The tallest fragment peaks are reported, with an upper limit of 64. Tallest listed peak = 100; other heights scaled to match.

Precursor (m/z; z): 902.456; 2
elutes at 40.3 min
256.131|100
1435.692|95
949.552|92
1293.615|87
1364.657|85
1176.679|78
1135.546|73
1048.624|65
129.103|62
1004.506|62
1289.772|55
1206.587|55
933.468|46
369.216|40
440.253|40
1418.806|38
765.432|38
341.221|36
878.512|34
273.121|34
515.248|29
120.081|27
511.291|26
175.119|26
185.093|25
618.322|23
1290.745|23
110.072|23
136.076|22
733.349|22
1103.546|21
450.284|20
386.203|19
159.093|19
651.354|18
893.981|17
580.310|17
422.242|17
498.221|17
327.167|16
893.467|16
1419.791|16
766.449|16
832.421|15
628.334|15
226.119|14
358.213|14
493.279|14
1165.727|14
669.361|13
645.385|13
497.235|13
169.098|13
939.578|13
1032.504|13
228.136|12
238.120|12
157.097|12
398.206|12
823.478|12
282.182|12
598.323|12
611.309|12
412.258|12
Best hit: SPAIAASAMATVDELSGGR
ID confidence: 0.99
Mods: none | Calculated monoisotopic mass: 1802.8833 Da | Observed mass: 1802.897 Da
Fragment assignments:
256.13,b(3)
1435.69,y(15)
1293.62,y(13)
1364.66,y(14)
1135.55,y(11)
1004.51,y(10)
1206.59,y(12)
933.47,y(9)
369.22,b(4)
440.25,b(5)
341.22,a(4)
511.29,b(6)
175.12,y(1)
185.09,b(2)
618.32,y(6)
733.35,y(7)
651.35,b(8)-H2O
580.31,b(7)-H2O
422.24,b(5)-H2O
832.42,y(8)
493.28,b(6)-H2O
669.36,b(8)
169.10,int PA
228.14,a(3)
238.12,b(3)-H2O
157.10,a(2)
282.18,int PAI
598.32,b(7)
412.26,a(5)
Looks chimeric with: SANLELQVALSLDKFR/2 at m/z 902.51, with b(3) 273.12, b(4) 386.20, y(3) 450.28, b(5) 515.25, b(6) 628.33, y(6) 765.43, y(7) 878.51, y(8) 949.55, y(9) 1048.62, y(10) 1176.68, y(11) 1289.77, y(12) 1418.81

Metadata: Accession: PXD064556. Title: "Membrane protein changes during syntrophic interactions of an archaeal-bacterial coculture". Organisms in this study: Nitratidesulfovibrio vulgaris str. Hildenborough and Methanococcus maripaludis S2. The sample: material: whole cells; medium: CCMA medium, anaerobic, 37 °C; time: stationary phase. Protease: trypsin. Instrument and fragmentation method: Orbitrap Exploris 480, HCD.